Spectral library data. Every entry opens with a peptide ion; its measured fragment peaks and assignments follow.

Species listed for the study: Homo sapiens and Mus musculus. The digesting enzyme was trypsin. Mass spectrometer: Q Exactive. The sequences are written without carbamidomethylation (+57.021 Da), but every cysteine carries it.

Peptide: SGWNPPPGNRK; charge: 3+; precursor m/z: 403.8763
84.045; 9 | 84.081; 36 immonium K-NH3 | 86.097; 51 | 87.056; 5 immonium N | 98.060; 7 | 101.071; 5 | 102.055; 12 | 104.053; 6 | 110.071; 4 | 112.076; 2 |
112.087; 4 immonium R-NH3 | 117.066; 18 a2 | 120.081; 4 | 126.055; 16 | 129.066; 4 | 129.102; 42 y1-H2O | 130.050; 2 | 130.065; 11 | 130.086; 4 y1-NH3 | 132.081; 6 |
136.076; 2 | 145.060; 17 b2 | 147.112; 6 y1 | 157.061; 2 | 158.092; 3 | 159.091; 100 immonium W | 167.082; 2 | 167.117; 4 int. PP-CO | 170.060; 5 | 171.138; 2 |
175.119; 14 | 184.108; 11 int. NP-CO | 187.086; 18 | 189.086; 6 | 192.999; 3 | 195.112; 9 int. PP | 203.103; 3 | 210.024; 5 | 212.103; 4 int. NP | 214.097; 5 |
216.112; 6 int. GW-CO | 217.081; 5 | 223.063; 4 | 230.149; 9 | 231.097; 7 | 244.108; 11 int. GW | 257.160; 3 | 258.144; 7 | 270.647; 6 | 272.134; 7 |
273.168; 3 | 275.171; 3 | 284.102; 16 | 286.168; 16 y5++ | 289.160; 8 | 290.662; 2 | 298.170; 2 | 299.061; 4 | 301.128; 11 int. WN | 304.660; 4 |
309.156; 2 int. NPP | 319.174; 8 | 331.138; 13 b3 | 334.695; 67 y6++ | 350.182; 6 | 358.151; 3 int. GWN | 374.689; 2 | 383.221; 80 y7++ | 387.185; 4 | 400.160; 3 |
409.221; 5 | 417.730; 3 | 420.201; 31 | 423.215; 4 | 431.729; 11 y8-NH3++ | 440.243; 9 y8++ | 442.229; 5 | 443.234; 12 | 445.181; 13 b4 | 460.239; 12 |
468.247; 3 | 474.278; 10 y4 | 493.909; 2 | 494.236; 3 | 503.282; 2 | 525.210; 6 b5-NH3 | 531.230; 6 | 540.289; 8 | 542.232; 5 b5 | 547.269; 2 |
549.243; 18 | 555.310; 2 | 571.330; 64 y5 | 573.327; 4 | 608.313; 3 | 618.262; 6 | 636.275; 25 | 637.267; 6 | 668.383; 39 y6 | 765.435; 17 y7
Assignment confidence: confident, 99%

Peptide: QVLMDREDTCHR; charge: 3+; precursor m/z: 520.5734
110.071; 7 immonium H | 112.087; 2 immonium R-NH3 | 116.070; 2 | 120.081; 2 | 129.065; 2 | 129.102; 15 | 130.086; 3 | 133.042; 2 immonium C(cam) | 136.075; 5 | 138.091; 3 |
147.112; 4 | 149.044; 2 | 155.117; 3 | 157.108; 1 y1-H2O | 158.092; 1 y1-NH3 | 167.055; 13 | 168.055; 2 | 169.133; 3 | 175.119; 22 y1 | 182.128; 31 |
183.113; 29 | 183.129; 2 | 185.164; 2 | 200.139; 19 a2 | 210.024; 3 | 210.123; 9 b2-H2O | 211.107; 4 b2-NH3 | 217.136; 3 | 223.062; 3 | 228.134; 3 b2 |
239.094; 3 | 239.149; 2 | 240.134; 2 | 244.165; 2 | 281.050; 2 | 287.130; 2 y4++ | 299.061; 24 | 301.058; 9 | 312.178; 5 y2 | 323.206; 3 b3-H2O |
324.190; 6 b3-NH3 | 335.149; 2 | 344.976; 3 | 345.976; 4 | 359.027; 2 | 360.029; 3 | 361.025; 2 | 398.214; 3 | 407.169; 3 y9+++ | 415.035; 2 |
416.036; 8 | 417.033; 4 | 428.533; 3 | 444.864; 7 y10+++ | 463.737; 2 | 471.586; 2 | 472.203; 4 y3 | 478.706; 2 y7-NH3++ | 485.225; 4 b8-H2O++ | 487.216; 17 y7++ |
487.281; 1 | 494.557; 2 | 508.568; 2 | 508.891; 5 | 514.259; 3 | 514.568; 64 prec-H2O+++ | 516.203; 2 int. DRED | 535.725; 2 y8-H2O++ | 536.218; 3 y8-NH3++ | 544.730; 30 y8++ |
569.281; 1 | 570.272; 1 | 573.254; 14 y4 | 580.233; 1 | 588.744; 1 | 601.245; 6 y9-H2O++ | 601.737; 6 y9-NH3++ | 610.249; 65 y9++ | 621.285; 2 | 636.777; 3 |
637.269; 2 | 643.305; 2 | 644.776; 1 | 647.244; 3 | 649.772; 2 | 653.355; 6 | 657.782; 4 y10-H2O++ | 658.277; 7 y10-NH3++ | 666.791; 100 y10++ | 671.785; 1 |
678.671; 2 | 688.278; 4 y5 | 716.323; 10 y11++ | 760.327; 5 | 771.842; 2 | 772.346; 2 | 799.316; 2 y6-H2O | 817.323; 3 y6 | 970.432; 3 b8-NH3 | 1158.459; 2
Assignment confidence: confident, 99%